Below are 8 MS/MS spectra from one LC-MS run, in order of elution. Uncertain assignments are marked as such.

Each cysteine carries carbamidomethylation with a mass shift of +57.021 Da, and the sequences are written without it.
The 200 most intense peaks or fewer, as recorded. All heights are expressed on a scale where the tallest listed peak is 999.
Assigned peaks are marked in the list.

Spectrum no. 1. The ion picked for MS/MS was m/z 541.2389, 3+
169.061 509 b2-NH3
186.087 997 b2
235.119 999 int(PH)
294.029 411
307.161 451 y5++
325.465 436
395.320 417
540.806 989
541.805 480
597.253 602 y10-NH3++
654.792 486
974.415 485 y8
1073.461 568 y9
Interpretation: GQEPHVDDMHNNTK (prob. 90%)
Share of listed intensity explained: 59%
Bond coverage: 4 of 13

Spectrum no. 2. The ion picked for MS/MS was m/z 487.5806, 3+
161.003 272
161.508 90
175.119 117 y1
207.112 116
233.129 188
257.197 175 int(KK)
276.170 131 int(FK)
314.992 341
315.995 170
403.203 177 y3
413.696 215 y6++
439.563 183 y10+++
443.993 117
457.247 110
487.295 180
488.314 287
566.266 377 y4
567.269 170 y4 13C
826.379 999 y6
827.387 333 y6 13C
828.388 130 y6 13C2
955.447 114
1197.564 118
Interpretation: SGSFKKPYYNNR (prob. 90%)
Share of listed intensity explained: 59%
Bond coverage: 5 of 11

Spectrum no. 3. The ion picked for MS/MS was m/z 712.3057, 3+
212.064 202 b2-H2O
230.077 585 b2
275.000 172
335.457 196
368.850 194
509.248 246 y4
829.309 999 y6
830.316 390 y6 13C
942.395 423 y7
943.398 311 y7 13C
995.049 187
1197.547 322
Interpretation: DNYTNNKNTQICCYNGR (prob. 90%)
Share of listed intensity explained: 75%
Bond coverage: 4 of 16

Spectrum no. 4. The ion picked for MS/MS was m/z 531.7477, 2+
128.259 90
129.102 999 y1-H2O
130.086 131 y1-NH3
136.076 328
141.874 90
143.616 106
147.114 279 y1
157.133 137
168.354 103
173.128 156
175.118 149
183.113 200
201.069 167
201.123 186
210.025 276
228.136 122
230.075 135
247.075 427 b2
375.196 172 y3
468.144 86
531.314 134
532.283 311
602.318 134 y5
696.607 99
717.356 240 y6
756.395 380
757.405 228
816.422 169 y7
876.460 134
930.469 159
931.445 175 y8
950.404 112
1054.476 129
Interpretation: MDVDNINNK (prob. 99%)
Share of listed intensity explained: 40%
Bond coverage: 6 of 8

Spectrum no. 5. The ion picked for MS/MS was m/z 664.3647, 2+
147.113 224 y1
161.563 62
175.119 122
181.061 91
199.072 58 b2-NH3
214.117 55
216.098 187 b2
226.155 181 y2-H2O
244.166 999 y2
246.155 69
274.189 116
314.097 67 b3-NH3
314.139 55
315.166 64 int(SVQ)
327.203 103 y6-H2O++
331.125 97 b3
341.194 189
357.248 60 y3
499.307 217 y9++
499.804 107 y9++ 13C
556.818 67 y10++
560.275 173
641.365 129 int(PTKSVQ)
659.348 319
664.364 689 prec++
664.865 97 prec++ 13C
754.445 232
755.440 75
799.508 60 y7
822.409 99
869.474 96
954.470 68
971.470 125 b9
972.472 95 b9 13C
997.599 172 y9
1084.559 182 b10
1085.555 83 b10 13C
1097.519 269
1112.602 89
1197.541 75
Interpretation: SQDPTKSVQIPK (prob. 99%)
Share of listed intensity explained: 64%
Bond coverage: 6 of 11

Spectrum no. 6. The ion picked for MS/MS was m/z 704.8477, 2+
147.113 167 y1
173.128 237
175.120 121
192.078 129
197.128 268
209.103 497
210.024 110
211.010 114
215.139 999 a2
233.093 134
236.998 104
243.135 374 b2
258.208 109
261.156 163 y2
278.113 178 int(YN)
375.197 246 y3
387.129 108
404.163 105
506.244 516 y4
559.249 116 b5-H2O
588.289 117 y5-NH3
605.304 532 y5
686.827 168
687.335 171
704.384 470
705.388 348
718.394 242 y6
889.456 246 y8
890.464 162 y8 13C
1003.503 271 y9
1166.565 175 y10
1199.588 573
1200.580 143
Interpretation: ELYNGNIVMNNK (prob. 99%)
Share of listed intensity explained: 54%
Bond coverage: 9 of 11

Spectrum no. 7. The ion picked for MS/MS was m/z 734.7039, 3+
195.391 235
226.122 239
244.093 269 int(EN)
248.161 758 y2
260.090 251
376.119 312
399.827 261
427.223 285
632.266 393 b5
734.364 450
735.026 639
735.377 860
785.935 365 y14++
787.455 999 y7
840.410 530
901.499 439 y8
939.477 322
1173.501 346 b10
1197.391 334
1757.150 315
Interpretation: KENEMPSEDLKNPSELITK (prob. 90%)
Share of listed intensity explained: 41%
Bond coverage: 5 of 18

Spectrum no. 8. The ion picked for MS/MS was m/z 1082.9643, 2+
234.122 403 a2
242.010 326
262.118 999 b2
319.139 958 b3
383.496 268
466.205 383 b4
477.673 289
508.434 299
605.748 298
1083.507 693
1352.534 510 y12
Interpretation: NFGFVTFNNSEDAENAM[Oxidation]NK (prob. 60%)

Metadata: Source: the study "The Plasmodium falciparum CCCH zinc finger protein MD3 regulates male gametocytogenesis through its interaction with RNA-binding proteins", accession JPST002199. The study asks how the CCCH zinc finger protein MD3 controls male gametocyte development in Plasmodium falciparum. Proximity labelling (BioID) of MD3 in gametocytes, followed by mass spectrometry of the biotinylated proteins, was used to map its interaction network. Experimental condition: organism: Plasmodium falciparum. Enzyme used for proteolysis: trypsin. Note that fragmentation was by HCD.